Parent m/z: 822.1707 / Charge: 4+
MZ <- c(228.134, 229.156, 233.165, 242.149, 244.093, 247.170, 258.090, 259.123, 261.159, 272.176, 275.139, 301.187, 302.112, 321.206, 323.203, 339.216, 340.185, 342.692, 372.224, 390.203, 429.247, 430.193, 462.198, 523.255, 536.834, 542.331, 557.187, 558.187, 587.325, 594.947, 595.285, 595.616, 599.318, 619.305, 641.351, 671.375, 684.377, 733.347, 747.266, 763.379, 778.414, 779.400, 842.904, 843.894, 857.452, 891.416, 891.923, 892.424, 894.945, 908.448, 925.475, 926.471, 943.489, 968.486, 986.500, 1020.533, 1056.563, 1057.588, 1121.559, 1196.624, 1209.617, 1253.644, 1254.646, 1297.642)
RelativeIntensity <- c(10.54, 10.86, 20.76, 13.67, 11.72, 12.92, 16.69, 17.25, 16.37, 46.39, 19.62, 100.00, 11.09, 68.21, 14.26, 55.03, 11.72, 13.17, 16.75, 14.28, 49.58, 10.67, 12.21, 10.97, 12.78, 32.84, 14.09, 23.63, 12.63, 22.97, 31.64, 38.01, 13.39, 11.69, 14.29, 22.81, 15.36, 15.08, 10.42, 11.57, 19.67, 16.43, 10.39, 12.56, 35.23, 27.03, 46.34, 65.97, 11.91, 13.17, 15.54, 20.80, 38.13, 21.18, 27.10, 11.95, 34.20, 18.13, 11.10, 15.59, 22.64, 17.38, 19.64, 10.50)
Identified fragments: 233.165 a2 | 242.149 internal IGA | 261.159 b2 | 301.187 y3 | 340.185 internal PIE | 372.224 y4 | 390.203 b3 | 429.247 y5 | 542.331 y6 | 619.305 b5 | 671.375 y7 | 733.347 b7 | 857.452 y8 | 925.475 b9-H2O | 926.471 b9-NH3 | 943.489 b9 | 968.486 y9-H2O | 986.500 y9 | 1056.563 b10 | 1196.624 y11 | 1253.644 y12 | 1254.646 y12 iso1
Best match: LFETQGGPIILSQIENEYGPIEWEIGAPGK
Match probability: 99%
Molecular formula: C151H229N35O47
Bonds covered: 15 of 29
Measured neutral mass: 3284.654 Da
Order taken from the database: L1-F2, T4-Q5, P8-I9, L11-Y18, P20-I21, P28-K30

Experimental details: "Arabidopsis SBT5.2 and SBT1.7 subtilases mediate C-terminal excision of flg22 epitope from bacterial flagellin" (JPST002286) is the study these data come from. Apoplastic fluid or o-chlorophenol-extracted culture medium proteins (or gel pieces) reduced with TCEP, alkylated, Lys-C/trypsin digested, C18 desalted; flagellin digests extracted without trypsin. Nano-LC C18, Q Exactive DDA, HCD top10. Recorded for this sample: organism: Arabidopsis thaliana; strain: Columbia; material: leaf apoplastic fluid; genotype: wild type; extract: Lys-C/trypsin digest. The digest was prepared with trypsin. Tandem mass spectra were obtained on Q Exactive by means of HCD fragmentation.